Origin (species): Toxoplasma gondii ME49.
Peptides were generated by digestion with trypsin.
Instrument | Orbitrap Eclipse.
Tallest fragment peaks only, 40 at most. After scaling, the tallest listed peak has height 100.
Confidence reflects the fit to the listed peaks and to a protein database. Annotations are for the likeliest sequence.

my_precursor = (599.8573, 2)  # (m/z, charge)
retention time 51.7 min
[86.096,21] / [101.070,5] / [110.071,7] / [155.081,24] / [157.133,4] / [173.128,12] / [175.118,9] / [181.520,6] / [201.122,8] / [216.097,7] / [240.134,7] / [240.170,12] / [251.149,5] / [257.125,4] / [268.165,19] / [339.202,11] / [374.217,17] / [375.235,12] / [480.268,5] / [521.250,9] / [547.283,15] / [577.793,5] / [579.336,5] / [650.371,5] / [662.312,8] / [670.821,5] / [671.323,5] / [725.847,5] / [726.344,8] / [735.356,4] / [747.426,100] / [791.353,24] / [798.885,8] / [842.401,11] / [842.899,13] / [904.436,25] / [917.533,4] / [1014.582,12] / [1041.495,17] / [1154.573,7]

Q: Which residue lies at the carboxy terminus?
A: Arginine (R)

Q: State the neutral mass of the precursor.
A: First m/z − 1.00728, then × 2: 1197.700 Da.

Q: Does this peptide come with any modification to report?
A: No modifications to list.

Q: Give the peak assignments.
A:
175.118: y1
480.268: y4
579.336: y5
650.371: y6
747.426: y7
374.217: y7++
917.533: y9
1014.582: y10
339.202: b4
157.133: a2
155.081: int(PG)
268.165: int(LPG)
86.096: L/I immonium
110.071: H immonium

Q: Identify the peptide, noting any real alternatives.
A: ALPGIPAVAPHR (99%)

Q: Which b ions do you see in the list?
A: b4.

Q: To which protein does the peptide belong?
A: Ribosomal protein RPL34 (RPL34, A0A125YXF3), residues 50 to 61.

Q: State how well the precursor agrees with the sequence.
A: The deviation from the calculated m/z of 599.8564 is +1.5 ppm.